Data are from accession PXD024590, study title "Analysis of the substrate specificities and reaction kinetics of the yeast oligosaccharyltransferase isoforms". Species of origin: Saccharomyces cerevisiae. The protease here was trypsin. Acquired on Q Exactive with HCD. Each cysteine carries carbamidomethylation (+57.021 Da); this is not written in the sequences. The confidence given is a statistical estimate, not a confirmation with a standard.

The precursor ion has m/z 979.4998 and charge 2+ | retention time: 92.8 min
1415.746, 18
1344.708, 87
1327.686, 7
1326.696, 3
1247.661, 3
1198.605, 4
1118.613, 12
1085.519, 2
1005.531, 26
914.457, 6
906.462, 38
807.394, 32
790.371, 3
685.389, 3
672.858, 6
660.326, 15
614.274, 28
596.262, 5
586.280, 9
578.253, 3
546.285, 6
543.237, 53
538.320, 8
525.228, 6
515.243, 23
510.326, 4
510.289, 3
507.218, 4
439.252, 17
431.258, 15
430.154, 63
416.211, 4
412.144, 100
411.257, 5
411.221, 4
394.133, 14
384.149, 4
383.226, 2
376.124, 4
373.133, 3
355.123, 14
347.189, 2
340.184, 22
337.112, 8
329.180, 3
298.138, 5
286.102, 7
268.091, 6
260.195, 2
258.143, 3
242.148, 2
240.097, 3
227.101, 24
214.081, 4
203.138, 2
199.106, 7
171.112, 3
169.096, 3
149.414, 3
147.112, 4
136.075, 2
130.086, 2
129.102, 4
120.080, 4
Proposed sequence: [Gln->pyro-Glu]-QSSSGLAPEIVVFNDGNIK, 99%
Theoretical neutral mass: 1956.9793 Da
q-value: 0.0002
Source protein: Endoplasmic reticulum mannosyl-oligosaccharide 1,2-alpha-mannosidase (MNS1, P32906)
Residues: 391-409
Protein's organism: Saccharomyces cerevisiae
Precursor neutral mass: 1956.985 Da
Order not shown by the fragments: Q1-S3, G16-N17
Ion assignments:
m/z 120.080: immonium F
m/z 129.102: y1-H2O
m/z 130.086: y1-NH3
m/z 147.112: y1
m/z 169.096: int. AP
m/z 171.112: int. GL
m/z 199.106: int. PE-CO
m/z 227.101: int. PE
m/z 242.148: int. GLA
m/z 258.143: int. SGL
m/z 260.195: y2
m/z 268.091: b3-H2O
m/z 286.102: b3
m/z 298.138: int. APE
m/z 329.180: int. SGLA
m/z 340.184: int. PEI
m/z 355.123: b4-H2O
m/z 373.133: b4
m/z 411.221: int. LAPE
m/z 412.144: b5-H2O
m/z 430.154: b5
m/z 431.258: y4
m/z 439.252: int. PEIV
m/z 515.243: a6
m/z 525.228: b6-H2O
m/z 538.320: int. PEIVV
m/z 543.237: b6
m/z 546.285: y5
m/z 586.280: a7
m/z 596.262: b7-H2O
m/z 614.274: b7
m/z 660.326: y6
m/z 672.858: y12++
m/z 685.389: int. PEIVVF
m/z 790.371: y7-NH3
m/z 807.394: y7
m/z 906.462: y8
m/z 1005.531: y9
m/z 1118.613: y10
m/z 1247.661: y11
m/z 1326.696: y12-H2O
m/z 1327.686: y12-NH3
m/z 1344.708: y12
m/z 1415.746: y13